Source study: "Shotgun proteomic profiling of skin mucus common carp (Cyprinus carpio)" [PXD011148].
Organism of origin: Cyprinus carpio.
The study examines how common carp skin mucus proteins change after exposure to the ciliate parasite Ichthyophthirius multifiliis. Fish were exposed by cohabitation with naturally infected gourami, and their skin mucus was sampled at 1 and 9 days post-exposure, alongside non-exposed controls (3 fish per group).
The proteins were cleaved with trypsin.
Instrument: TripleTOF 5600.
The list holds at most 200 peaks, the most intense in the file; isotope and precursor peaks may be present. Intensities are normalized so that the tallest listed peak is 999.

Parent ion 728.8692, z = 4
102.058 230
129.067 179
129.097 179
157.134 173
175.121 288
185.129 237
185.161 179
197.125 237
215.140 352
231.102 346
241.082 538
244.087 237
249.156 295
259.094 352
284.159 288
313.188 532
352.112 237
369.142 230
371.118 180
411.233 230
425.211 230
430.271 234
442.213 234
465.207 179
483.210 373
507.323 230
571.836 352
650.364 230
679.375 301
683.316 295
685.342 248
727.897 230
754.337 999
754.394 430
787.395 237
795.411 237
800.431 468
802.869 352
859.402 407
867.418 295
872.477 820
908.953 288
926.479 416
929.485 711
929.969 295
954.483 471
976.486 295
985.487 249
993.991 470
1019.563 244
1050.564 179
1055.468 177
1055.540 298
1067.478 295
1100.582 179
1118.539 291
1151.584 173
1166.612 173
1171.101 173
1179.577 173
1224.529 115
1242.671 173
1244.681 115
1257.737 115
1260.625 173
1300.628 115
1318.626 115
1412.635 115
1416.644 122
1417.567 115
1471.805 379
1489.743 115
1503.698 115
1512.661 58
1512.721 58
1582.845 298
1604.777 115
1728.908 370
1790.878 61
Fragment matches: 175.121 is y1 +R | 507.323 is y8^2 | 571.836 is y9^2 +E | 679.375 is y11^2 +NT | 1471.805 is y12 +N | 800.431 is y13^2 +Q | 1728.908 is y14 +E | 929.485 is y15^2 +E | 993.991 is y16^2 +E | 1179.577 is y19^2 +EEL | 1300.628 is y21^2 +LE | 867.418 is y21^3 | 185.129 is b2 +IA | 313.188 is b3 +Q | 926.479 is b8 | 1055.540 is b9 +E | 1582.845 is y13-17 | 985.487 is y16-17^2 | 157.134 is a2
Candidate sequences:
- IAQLEEELEEEQNNTELVNDRLKR, 99%
Mods: none
Calculated monoisotopic mass: 2911.4523 Da
Error: -1.6 ppm
Intensity explained: 30%
Cleavages seen: 12 of 23
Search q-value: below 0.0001